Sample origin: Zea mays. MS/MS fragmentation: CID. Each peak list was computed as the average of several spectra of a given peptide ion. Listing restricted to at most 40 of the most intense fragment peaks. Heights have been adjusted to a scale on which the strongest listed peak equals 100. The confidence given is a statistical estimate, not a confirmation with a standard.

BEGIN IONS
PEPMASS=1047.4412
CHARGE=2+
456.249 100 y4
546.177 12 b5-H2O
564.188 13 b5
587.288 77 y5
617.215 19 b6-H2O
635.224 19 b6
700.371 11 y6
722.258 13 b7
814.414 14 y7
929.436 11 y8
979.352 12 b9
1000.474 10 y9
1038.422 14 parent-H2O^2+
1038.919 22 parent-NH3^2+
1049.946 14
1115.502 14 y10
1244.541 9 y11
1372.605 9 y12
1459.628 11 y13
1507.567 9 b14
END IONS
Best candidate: EDSMTASQEDADNIMPSPR
Conf.: 99%
Not ruled out: none close
Mods: none | Calculated monoisotopic mass: 2092.8677 Da | Share of listed intensity explained: 97% | Order not fixed by the main ion series: E1-T5, P16-R19